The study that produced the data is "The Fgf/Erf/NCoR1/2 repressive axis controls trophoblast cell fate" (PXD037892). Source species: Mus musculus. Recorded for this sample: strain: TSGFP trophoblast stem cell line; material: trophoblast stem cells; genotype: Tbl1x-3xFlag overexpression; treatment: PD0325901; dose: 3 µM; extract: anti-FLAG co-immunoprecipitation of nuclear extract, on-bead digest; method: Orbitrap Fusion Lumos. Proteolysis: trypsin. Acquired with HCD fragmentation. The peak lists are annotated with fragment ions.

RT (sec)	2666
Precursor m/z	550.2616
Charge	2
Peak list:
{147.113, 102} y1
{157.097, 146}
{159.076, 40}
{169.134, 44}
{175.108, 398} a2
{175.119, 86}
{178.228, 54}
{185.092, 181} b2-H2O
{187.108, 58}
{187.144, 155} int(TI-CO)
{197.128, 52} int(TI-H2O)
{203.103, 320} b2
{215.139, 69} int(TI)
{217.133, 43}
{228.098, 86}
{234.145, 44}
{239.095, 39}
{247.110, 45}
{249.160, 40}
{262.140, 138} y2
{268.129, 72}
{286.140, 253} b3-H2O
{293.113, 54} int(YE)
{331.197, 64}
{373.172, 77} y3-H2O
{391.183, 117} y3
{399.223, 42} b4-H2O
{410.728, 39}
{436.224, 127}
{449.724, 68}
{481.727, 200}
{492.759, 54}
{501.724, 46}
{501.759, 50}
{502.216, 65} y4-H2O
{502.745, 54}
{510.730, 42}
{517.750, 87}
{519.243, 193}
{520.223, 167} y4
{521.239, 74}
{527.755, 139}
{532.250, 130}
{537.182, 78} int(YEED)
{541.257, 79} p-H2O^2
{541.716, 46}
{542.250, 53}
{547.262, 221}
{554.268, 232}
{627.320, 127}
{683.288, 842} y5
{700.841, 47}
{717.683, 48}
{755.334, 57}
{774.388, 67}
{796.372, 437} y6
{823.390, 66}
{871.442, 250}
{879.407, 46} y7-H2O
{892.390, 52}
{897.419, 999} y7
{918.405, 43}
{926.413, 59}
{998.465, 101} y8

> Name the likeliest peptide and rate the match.
1. TTTIYEEDK	0.99